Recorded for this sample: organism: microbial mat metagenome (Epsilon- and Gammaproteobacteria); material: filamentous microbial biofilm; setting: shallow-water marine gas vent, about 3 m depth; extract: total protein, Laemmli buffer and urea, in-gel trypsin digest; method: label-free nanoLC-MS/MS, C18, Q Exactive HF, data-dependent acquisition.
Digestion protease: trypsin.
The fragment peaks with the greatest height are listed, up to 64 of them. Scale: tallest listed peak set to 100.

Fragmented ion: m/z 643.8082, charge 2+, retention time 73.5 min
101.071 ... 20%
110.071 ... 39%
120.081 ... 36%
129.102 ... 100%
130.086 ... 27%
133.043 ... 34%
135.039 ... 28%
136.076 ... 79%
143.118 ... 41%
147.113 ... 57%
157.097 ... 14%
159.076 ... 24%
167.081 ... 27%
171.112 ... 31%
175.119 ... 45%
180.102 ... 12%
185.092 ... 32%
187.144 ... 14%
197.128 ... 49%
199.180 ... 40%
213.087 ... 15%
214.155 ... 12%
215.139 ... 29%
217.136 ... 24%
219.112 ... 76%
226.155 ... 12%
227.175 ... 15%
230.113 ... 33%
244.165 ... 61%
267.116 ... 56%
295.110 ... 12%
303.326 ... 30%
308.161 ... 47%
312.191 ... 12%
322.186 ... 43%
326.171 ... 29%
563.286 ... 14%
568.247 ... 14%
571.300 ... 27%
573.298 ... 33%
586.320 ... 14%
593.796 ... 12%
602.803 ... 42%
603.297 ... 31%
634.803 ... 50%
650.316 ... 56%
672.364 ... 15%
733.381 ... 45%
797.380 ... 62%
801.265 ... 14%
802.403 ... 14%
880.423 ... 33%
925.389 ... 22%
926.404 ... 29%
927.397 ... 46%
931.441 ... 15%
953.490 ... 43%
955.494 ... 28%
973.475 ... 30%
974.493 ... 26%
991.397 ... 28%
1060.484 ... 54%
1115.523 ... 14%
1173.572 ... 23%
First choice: QTLM(ox)FSATM(ox)PK
Posterior probability: 99%
Modifications: oxidation on M4 and oxidation on M9 | Elemental formula: C55H91N13O18S2 | Monoisotopic mass: 1285.6046 Da | Mass error: -2.2 ppm | Share of listed intensity explained: 37% | Residues the ladder does not order: Q1-T2, L3-M4, A7-M9
Peak identities:
101.071 a1
120.081 imm. F
129.102 y1-H2O
130.086 y1-NH3
147.113 y1
213.087 b2-NH3
226.155 y2-H2O
230.113 b2
244.165 y2
326.171 b3-NH3
563.286 y5
573.298 b5-CH4SO
586.320 y6-CH4SO
634.803 precursor-H2O++
650.316 y6
733.381 y7-CH4SO
797.380 y7
880.423 y8-CH4SO
926.404 y8-H2O
927.397 y8-NH3